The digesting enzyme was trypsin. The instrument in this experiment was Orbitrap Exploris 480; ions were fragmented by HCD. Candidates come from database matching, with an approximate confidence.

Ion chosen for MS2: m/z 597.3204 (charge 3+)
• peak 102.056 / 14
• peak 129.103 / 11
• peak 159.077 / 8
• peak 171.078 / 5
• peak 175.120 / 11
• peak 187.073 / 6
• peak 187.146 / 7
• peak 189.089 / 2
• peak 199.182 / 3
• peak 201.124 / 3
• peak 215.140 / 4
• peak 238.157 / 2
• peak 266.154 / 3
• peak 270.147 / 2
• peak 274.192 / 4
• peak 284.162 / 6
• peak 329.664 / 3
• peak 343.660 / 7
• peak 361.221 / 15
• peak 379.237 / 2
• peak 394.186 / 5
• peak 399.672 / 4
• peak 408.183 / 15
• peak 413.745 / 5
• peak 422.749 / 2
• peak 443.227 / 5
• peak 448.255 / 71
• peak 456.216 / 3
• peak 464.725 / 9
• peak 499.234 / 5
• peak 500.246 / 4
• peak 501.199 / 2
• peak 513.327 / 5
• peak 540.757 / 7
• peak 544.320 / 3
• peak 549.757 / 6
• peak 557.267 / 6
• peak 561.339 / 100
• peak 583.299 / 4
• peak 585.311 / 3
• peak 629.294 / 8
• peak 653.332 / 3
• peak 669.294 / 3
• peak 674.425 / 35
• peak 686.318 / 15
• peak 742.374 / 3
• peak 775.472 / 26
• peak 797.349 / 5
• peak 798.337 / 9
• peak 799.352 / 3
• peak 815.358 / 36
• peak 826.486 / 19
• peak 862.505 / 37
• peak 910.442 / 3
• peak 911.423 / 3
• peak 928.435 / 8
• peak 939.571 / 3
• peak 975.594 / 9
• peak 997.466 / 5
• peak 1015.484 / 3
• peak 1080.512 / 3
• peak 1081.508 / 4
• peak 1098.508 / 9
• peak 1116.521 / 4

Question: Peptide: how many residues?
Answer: It contains 16 residues.

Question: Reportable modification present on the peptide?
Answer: Negative.

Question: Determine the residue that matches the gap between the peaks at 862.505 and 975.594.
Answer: The interval measures 113.089 and matches leucine or isoleucine (L/I), residue mass 113.084.

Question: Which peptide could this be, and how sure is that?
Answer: {"DAKQNEELSTLLSSVR": "99%"}

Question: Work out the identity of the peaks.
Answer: 175.12 y1 | 274.19 y2 | 361.22 y3 | 448.26 y4 | 561.34 y5 | 674.43 y6 | 775.47 y7 | 862.51 y8 | 975.59 y9 | 187.07 b2 | 443.23 b4 | 557.27 b5 | 686.32 b6 | 343.66 b6^2 | 815.36 b7 | 408.18 b7^2 | 928.44 b8 | 464.73 b8^2 | 1015.48 b9 | 1116.52 b10 | 379.24 y7-18^2 | 422.75 y8-18^2 | 669.29 b6-17 | 797.35 b7-18 | 798.34 b7-17 | 399.67 b7-17^2 | 910.44 b8-18 | 911.42 b8-17 | 456.22 b8-17^2 | 997.47 b9-18 | 499.23 b9-18^2 | 1098.51 b10-18 | 549.76 b10-18^2 | 159.08 a2 | 171.08 internal-ST-18 | 187.15 internal-TL-28 | 189.09 internal-ST | 201.12 internal-LS | 215.14 internal-TL | 500.25 internal-KQNE | 501.20 internal-QNEE | 102.06 imm. E